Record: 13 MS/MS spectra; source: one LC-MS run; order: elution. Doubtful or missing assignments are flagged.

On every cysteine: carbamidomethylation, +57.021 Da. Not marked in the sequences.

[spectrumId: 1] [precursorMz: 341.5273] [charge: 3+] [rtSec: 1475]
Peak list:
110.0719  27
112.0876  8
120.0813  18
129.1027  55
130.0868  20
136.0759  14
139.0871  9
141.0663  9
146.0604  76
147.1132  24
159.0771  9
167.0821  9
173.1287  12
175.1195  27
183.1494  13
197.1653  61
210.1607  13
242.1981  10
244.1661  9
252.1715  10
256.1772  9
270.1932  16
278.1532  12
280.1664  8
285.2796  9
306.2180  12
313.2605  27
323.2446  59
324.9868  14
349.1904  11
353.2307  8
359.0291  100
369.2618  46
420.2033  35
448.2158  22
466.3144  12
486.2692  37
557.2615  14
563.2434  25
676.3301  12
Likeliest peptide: RVLPHGMGR
Confidence in the match: almost certain, 99%
Mods: none | Explained intensity: 19% | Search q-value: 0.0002 | Source protein: FAD-dependent oxidoreductase domain-containing protein 1 (FOXRED1, Q96CU9) | Residues: 4-12
Identified fragments: {"175.12": "y1", "420.20": "y4", "557.26": "y5", "256.18": "b2", "369.26": "b3", "466.31": "b4", "110.07": "Imm-H", "112.09": "Imm-R-NH3"}

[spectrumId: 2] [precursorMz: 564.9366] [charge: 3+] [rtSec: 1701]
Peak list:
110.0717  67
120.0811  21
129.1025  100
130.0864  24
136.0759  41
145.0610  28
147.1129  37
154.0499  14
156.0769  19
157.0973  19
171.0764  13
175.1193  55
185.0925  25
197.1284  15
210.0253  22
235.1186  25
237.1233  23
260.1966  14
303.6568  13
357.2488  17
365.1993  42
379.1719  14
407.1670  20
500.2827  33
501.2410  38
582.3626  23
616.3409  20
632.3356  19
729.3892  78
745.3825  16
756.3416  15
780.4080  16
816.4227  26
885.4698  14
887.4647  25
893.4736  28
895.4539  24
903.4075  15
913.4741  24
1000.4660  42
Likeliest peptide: not identified

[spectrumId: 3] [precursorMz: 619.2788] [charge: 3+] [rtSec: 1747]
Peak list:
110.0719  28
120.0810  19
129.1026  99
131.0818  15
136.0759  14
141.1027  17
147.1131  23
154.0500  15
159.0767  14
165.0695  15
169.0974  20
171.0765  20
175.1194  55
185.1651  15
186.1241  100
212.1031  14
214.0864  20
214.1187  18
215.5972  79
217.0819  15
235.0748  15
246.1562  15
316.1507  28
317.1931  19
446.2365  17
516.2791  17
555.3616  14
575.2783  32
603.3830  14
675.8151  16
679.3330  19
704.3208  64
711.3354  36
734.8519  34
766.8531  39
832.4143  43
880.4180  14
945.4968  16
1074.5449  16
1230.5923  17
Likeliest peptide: unidentified

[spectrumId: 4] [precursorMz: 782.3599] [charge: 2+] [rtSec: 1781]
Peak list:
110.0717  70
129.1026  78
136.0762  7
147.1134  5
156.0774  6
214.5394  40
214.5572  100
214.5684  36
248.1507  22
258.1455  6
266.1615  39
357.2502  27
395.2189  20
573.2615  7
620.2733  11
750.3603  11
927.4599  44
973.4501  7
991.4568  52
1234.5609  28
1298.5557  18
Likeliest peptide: HKFCPPLCTM(ox)EK
Confidence in the match: highly likely, 90%
Mods: oxidation on M10 | Explained intensity: 66% | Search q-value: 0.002 | Source protein: Isobutyryl-CoA dehydrogenase, mitochondrial (ACAD8, Q9UKU7) | Residues: 143-154
Identified fragments: {"147.11": "y1", "991.46": "y8", "1298.56": "y10", "266.16": "b2", "573.26": "b4", "129.10": "y1-H2O", "258.15": "y2-H2O", "620.27": "y5-CH4SO", "927.46": "y8-CH4SO", "973.45": "y8-H2O", "1234.56": "y10-CH4SO", "248.15": "b2-H2O", "395.22": "b3-H2O", "750.36": "precursor-CH4SO++", "110.07": "Imm-H"}

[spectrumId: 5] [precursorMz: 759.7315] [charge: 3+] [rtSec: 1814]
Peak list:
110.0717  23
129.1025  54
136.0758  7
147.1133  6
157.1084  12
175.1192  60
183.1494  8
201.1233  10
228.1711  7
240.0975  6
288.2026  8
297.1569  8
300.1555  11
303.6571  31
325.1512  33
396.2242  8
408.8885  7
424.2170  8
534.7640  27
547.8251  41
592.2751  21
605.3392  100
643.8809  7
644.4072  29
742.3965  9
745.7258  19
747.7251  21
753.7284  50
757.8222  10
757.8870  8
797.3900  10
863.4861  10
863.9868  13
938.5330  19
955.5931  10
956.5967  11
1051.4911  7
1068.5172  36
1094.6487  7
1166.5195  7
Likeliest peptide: RPGAAASGERDDRGPPASVAALR
Confidence in the match: highly likely, 90%
Mods: none | Explained intensity: 53% | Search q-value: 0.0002 | Source protein: Breakpoint cluster region protein (BCR, P11274) | Residues: 133-155
Identified fragments: {"175.12": "y1", "288.20": "y2", "938.53": "y10", "1094.65": "y11", "547.83": "y11++", "605.34": "y12++", "797.39": "b9", "1068.52": "b11", "534.76": "b11++", "592.28": "b12++", "157.11": "y1-H2O", "1051.49": "b11-NH3", "1166.52": "b12-NH3", "753.73": "precursor-H2O+++", "297.16": "internal-PGAA"}

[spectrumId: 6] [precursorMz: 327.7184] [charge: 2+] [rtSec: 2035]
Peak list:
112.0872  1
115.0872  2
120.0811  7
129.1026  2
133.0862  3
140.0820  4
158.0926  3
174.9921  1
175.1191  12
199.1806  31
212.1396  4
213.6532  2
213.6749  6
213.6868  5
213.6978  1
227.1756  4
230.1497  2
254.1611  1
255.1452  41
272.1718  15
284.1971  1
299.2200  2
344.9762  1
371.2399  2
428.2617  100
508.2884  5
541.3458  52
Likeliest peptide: no confident match

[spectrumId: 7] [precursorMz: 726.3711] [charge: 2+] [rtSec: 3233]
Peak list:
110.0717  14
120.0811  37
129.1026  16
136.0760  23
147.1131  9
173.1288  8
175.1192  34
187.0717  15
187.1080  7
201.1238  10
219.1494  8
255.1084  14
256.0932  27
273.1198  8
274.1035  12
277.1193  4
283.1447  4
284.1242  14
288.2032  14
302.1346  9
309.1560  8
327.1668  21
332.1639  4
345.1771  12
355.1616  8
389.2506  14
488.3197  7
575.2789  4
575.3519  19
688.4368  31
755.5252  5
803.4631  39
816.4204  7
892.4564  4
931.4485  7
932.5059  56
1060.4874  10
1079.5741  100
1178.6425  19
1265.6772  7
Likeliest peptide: GESVTDGTLANFLK
Confidence in the match: highly likely, 90%
Mods: none | Explained intensity: 38% | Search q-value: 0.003
Identified fragments: {"147.11": "y1", "1079.57": "y10", "1178.64": "y11", "1265.68": "y12", "187.07": "b2", "274.10": "b3", "129.10": "y1-H2O", "256.09": "b3-H2O", "355.16": "b4-H2O", "120.08": "Imm-F"}
Probably mixed in: ANSVFEDLSVTLR [z=2] - y1 175.12, b3 273.12, y2 288.20, y3 389.25, y4 488.32, y5 575.35, y6 688.44, y7 803.46, y8 932.51

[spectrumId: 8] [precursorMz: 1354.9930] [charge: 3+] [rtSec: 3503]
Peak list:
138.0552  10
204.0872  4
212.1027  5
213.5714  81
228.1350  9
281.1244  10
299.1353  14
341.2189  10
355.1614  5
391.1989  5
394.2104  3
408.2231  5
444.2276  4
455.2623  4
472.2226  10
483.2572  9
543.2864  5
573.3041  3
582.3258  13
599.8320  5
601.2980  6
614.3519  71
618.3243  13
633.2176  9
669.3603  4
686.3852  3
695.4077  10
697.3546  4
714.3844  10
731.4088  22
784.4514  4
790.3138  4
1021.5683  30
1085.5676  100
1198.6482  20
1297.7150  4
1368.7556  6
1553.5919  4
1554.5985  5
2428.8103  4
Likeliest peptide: YNLNLLPGM(ox)SEDGVEYDDLEPNSLAVIPGM(ox)GIPEQLK
Confidence in the match: highly likely, 90%
Mods: oxidation on M9 and oxidation on M30 | Explained intensity: 73% | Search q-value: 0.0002 | Source protein: pre-mRNA 3' end processing protein WDR33 (WDR33, Q9C0J8) | Residues: 415-451
Identified fragments: {"614.35": "y5", "784.45": "y7", "1085.57": "y10", "543.29": "y10++", "1198.65": "y11", "599.83": "y11++", "1297.72": "y12", "1368.76": "y13", "391.20": "b3", "618.32": "b5", "731.41": "b6", "1021.57": "y10-CH4SO", "601.30": "b5-NH3", "714.38": "b6-NH3", "212.10": "internal-PN", "228.14": "internal-NL", "281.12": "internal-PNS-H2O", "299.14": "internal-PNS", "341.22": "internal-LNL", "355.16": "internal-PEQ", "455.26": "internal-NLNL", "472.22": "internal-PGM(ox)GI", "483.26": "internal-PNSLA", "582.33": "internal-PNSLAV", "633.22": "internal-PGM(ox)SED"}

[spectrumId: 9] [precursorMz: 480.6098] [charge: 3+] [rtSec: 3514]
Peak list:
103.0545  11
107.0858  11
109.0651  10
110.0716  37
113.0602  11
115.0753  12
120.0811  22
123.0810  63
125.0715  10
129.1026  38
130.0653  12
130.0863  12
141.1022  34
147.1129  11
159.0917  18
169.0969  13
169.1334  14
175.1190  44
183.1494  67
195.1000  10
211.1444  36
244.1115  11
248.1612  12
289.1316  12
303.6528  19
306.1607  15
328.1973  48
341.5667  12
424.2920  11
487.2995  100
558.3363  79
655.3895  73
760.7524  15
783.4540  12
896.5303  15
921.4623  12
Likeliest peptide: WFPLLGAPAGAALR
Confidence in the match: highly likely, 90%
Mods: none | Explained intensity: 61% | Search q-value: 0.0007 | Source protein: RAS protein activator like-3 (RASAL3, Q86YV0) | Residues: 403-416
Identified fragments: {"175.12": "y1", "487.30": "y5", "558.34": "y6", "655.39": "y7", "328.20": "y7++", "783.45": "y9", "896.53": "y10", "306.16": "a2", "141.10": "internal-AP-CO", "169.10": "internal-AP", "183.15": "internal-PL-CO", "211.14": "internal-PL", "120.08": "Imm-F", "159.09": "Imm-W"}

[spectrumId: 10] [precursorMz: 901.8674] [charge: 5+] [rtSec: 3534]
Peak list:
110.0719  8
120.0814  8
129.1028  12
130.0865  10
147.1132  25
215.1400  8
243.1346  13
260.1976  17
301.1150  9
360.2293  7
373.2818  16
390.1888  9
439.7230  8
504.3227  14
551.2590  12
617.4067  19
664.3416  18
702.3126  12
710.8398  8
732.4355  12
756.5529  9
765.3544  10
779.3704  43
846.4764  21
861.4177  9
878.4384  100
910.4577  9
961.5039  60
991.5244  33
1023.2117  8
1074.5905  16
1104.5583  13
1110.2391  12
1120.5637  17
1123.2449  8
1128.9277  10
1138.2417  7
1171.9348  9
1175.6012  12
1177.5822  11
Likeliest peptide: unassigned

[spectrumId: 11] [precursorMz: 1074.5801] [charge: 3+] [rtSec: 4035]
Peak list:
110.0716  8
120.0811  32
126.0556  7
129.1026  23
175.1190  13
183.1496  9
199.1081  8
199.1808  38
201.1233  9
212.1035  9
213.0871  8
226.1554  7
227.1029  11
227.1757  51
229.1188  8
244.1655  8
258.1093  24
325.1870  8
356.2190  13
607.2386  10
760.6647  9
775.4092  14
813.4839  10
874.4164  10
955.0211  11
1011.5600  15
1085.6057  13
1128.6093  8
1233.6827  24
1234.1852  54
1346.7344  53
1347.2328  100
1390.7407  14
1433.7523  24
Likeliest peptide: LLESSPEPLSFIVFIPEWREPPTPALTR
Confidence in the match: highly likely, 90%
Mods: none | Explained intensity: 72% | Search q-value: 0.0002 | Source protein: mRNA (2'-O-methyladenosine-N(6)-)-methyltransferase (PCIF1, Q9H4Z3) | Residues: 571-598
Identified fragments: {"175.12": "y1", "775.41": "y13++", "955.02": "y16++", "1011.56": "y17++", "1128.61": "y19++", "1233.68": "y21++", "1346.73": "y23++", "1433.75": "y25++", "227.18": "b2", "356.22": "b3", "199.18": "a2", "199.11": "internal-PT", "201.12": "internal-LS", "227.10": "internal-PE", "120.08": "Imm-F", "1234.19": "y21++ isotope", "1347.23": "y23++ isotope"}

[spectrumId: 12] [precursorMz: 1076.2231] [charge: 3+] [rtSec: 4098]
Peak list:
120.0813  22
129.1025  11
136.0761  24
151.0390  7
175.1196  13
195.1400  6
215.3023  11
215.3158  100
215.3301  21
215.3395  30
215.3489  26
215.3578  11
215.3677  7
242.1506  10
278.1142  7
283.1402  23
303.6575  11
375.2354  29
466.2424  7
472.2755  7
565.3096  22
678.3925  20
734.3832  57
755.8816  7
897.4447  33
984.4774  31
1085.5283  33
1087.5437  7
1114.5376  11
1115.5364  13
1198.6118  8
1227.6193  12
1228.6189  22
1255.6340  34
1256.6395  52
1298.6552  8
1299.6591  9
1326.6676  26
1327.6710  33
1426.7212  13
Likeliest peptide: no reliable match

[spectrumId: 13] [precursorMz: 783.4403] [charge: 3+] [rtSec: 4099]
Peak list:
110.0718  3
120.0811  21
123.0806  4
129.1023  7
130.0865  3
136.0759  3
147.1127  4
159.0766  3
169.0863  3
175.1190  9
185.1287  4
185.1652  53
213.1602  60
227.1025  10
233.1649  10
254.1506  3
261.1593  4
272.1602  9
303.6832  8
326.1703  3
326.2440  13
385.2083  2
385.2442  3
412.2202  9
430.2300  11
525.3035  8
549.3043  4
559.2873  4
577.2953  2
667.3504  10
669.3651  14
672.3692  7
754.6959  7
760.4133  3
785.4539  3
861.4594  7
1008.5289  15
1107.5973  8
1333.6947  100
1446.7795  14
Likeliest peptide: IVLFGTSALIPEVFTYFFKR
Confidence in the match: highly likely, 90%
Mods: none | Explained intensity: 78% | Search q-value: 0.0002 | Source protein: Sideroflexin-4 (SFXN4, Q6P4A7) | Residues: 254-273
Identified fragments: {"175.12": "y1", "760.41": "y5", "861.46": "y6", "1008.53": "y7", "1107.60": "y8", "1333.69": "y10", "667.35": "y10++", "1446.78": "y11", "213.16": "b2", "326.24": "b3", "185.17": "a2", "159.08": "internal-GT", "185.13": "internal-AL", "227.10": "internal-PE", "233.16": "internal-LF-CO", "254.15": "internal-SAL-H2O", "261.16": "internal-LF", "272.16": "internal-SAL", "326.17": "internal-PEV", "385.24": "internal-SALI", "120.08": "Imm-F", "136.08": "Imm-Y"}

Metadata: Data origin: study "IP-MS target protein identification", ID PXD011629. Monoclonal antibodies were used to immunoprecipitate their target proteins from cell culture extracts, maize or zebrafish tissue lysates. The specific bands, identified by comparison with a negative antibody control on SDS-PAGE and Western blot, were excised and analysed by LC-MS/MS to identify the antigen. Conditions of this sample: material: SDS-PAGE gel band of immunoprecipitate; treatment: immunoprecipitation with monoclonal antibody; extract: antibody pull-down, in-gel digest. Protease: trypsin. The fragments were produced by HCD.